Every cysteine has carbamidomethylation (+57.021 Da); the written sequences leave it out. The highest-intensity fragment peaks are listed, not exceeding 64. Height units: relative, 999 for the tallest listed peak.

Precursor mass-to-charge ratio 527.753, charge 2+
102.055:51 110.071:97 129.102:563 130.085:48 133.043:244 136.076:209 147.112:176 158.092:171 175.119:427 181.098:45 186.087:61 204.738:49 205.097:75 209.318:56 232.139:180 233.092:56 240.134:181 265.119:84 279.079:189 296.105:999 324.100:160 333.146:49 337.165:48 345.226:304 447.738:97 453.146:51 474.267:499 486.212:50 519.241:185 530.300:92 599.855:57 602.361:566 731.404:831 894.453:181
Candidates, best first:
1) CYEKELGR (99%)
PTMs: only the fixed ones
Elemental formula: C44H71N13O15S
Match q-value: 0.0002
Residues whose order the peaks leave open: none
Marked peaks: 175.119: y1 +R | 232.139: y2 +G | 345.226: y3 +L | 474.267: y4 +E | 602.361: y5 +K | 731.404: y6 +E | 447.738: y7²⁺ +Y | 324.100: b2 +CY | 453.146: b3 +E | 158.092: y1-NH3 | 133.043: a1 | 296.105: a2 | 519.241: p-NH3²⁺ | 102.055: E immonium | 136.076: Y immonium

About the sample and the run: Source species: Homo sapiens. Conditions of this sample: run type: fraction series; material: kidney cortex biopsy, pooled; fraction: gel slice 12. Proteins were subjected to digestion with trypsin. The spectra were recorded on Q Exactive HF.